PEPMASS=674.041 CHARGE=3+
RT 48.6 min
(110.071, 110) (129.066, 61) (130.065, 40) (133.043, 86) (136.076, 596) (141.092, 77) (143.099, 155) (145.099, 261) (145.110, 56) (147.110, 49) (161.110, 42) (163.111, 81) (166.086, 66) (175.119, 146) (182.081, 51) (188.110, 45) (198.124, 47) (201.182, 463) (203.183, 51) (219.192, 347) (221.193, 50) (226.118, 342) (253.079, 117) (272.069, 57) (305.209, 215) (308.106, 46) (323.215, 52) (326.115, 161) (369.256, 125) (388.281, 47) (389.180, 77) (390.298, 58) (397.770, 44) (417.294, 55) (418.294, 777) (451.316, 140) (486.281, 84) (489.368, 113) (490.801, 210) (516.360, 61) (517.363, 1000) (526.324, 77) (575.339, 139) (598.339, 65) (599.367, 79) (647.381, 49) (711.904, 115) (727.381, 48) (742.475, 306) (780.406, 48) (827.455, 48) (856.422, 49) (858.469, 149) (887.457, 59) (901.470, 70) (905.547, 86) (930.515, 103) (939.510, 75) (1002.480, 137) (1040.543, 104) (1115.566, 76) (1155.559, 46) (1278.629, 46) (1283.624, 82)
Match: [iTRAQ8plex]-K[iTRAQ8plex]GADALEEFLYR
P(correct): 0.90
PTMs: an iTRAQ 8-plex tag on the N-terminus and an iTRAQ 8-plex tag on K1; Formula: C78[13C]14H146N22[15N]2O26; Share of listed intensity explained: 20%; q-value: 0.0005; Source protein: RNA helicase (C7M84_006115, A0A3R7PL42); Position in protein: 556-567; Taxon: Penaeus vannamei; Observed mass: 2019.101 Da
Peak labels:
mz,ion
136.076,immonium Y
490.801,b4++
175.119,y1
369.256,b1++
711.904,b8++
1040.543,y8
1283.624,y11
526.324,b5++
598.339,y4
647.381,b7++
856.422,y6
727.381,y5
1155.559,y9
397.770,b2++

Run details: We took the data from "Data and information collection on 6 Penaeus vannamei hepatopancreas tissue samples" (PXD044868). The sample was obtained from Penaeus vannamei. Recorded for this sample: material: hepatopancreas; treatment: white spot syndrome virus infection; time: 12 h post infection. The peptides result from digestion with trypsin. The mass spectrometer was Q Exactive HF.